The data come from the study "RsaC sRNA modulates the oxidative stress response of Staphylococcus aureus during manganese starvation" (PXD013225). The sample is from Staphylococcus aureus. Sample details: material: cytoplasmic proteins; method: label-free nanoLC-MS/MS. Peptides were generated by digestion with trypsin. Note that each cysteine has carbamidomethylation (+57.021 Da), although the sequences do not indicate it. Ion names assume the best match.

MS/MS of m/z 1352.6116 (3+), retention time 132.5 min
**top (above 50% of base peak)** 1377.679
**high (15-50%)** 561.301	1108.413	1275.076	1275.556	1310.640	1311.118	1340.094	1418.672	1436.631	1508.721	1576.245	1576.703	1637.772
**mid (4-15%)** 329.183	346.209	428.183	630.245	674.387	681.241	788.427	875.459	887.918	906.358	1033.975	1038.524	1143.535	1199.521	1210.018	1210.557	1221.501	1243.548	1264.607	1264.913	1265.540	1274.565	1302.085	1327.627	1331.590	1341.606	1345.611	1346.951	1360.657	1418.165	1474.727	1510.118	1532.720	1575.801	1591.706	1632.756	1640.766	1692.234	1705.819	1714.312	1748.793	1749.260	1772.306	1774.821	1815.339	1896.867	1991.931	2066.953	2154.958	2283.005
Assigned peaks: 346.21 (y3+ +QAK), 561.30 (y5+ +SQ), 674.39 (y6+ +L), 788.43 (y7+ +N), 875.46 (y8+ +S), 1038.52 (y9+ +Y), 1377.68 (y13+), 1508.72 (y14+ +M), 1637.77 (y15+ +E), 1774.82 (y16+ +H), 887.92 (y16++), 1418.17 (y25++), 1474.73 (y26++ +I), 428.18 (b3+ +TYY), 630.25 (b5+ +SD), 906.36 (b7+ +FE), 1108.41 (b9+ +SD), 1221.50 (b10+ +I), 1436.63 (b12+ +KS), 1748.79 (b15+ +PNT), 1274.57 (b21++), 1340.09 (b22++ +M), 329.18 (y3-NH3+), 1360.66 (y13-NH3+), 1302.09 (y23-NH3++), 1345.61 (y24-NH3++), 1331.59 (b11-H2O+), 1265.54 (b21-H2O++), 1346.95 (prec-NH3+++), 1275.08 (b21++ isotope)
Peptide call: TYYSDFESDIKSPNTEIYQHEMPGGQYSNLSQQAK (high, 99%)
Modifications: none; Explained intensity: 58%; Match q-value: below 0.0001; Protein match: Pyruvate carboxylase (pycA, A0A0H3JRU9); Residues the ladder does not order: T1-Y3, S4-D5, F6-E7, S8-D9, K11-S12, P13-T15, E16-Q19, P23-Q26, S31-Q32, Q33-K35